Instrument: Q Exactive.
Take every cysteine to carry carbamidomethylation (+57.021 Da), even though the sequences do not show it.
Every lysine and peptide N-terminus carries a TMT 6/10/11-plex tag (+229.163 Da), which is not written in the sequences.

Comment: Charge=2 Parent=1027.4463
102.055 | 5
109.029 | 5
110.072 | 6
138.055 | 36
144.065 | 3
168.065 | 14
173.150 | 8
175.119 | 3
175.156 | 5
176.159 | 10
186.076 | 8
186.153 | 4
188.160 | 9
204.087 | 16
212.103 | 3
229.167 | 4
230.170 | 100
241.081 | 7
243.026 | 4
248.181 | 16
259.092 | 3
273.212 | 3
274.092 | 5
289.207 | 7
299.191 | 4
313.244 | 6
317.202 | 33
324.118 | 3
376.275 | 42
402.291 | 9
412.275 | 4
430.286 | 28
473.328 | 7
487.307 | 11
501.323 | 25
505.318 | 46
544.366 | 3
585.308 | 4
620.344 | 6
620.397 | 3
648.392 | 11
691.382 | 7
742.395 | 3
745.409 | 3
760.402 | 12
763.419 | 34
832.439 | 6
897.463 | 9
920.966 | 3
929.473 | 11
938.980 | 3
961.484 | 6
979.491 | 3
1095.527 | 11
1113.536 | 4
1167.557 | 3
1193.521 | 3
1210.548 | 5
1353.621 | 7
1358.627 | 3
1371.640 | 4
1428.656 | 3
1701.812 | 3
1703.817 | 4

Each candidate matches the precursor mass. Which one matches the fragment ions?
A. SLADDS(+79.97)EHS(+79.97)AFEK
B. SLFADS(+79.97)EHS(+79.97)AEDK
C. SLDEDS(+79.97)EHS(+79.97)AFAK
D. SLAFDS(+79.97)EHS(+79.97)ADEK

(D)

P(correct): 99%
Assignments:
y1	376.28
y2	505.32
y3	620.34
y4	691.38
b1	317.20
b2	430.29
b3	501.32
b4	648.39
b5	763.42
y2-H2O	487.31
y5-H3PO4	760.40
y6-H3PO4	897.46
b2-H2O	412.28
b5-H2O	745.41
b6-H3PO4	832.44
b7-H3PO4	961.48
a1	289.21
a2	402.29
a3	473.33
a4	620.40
immonium E	102.06
immonium H	110.07
intact tag	230.17